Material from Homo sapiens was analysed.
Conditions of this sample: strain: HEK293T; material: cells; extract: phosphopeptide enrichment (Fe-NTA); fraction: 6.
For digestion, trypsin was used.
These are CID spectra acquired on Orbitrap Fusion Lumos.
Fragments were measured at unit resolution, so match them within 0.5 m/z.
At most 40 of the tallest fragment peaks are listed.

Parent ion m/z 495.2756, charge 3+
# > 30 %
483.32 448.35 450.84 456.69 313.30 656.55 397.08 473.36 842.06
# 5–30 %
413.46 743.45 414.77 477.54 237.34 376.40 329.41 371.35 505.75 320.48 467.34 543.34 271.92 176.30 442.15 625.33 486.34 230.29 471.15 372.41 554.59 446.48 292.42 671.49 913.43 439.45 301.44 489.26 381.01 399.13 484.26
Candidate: [TMT6plex]-DVVLSTS[Phospho]PK[TMT6plex] (good, 90%); else [TMT6plex]-DVVLST[Phospho]SPK[TMT6plex] (speculative, 5%)
The doubt is over which residue is modified.
Modified residues: a TMT 6/10/11-plex tag on the N-terminus, phosphorylation on S7 and a TMT 6/10/11-plex tag on K9
Elemental formula: C57[13C]8H113N12[15N]2O22P
Mass error: -3.4 ppm
Share of listed intensity explained: 28%
Cleavages seen: 5 of 8
Protein's organism: Homo sapiens
Peaks accounted for (top candidate):
mz,ion
237.34,y2++
271.92,y3-H3PO4++
371.35,y4++
376.40,y1
414.77,y5++
471.15,y6++
473.36,y2
489.26,parent-H2O+++
505.75,b8-H3PO4++
543.34,b3
656.55,b4
743.45,b5
913.43,b7-H3PO4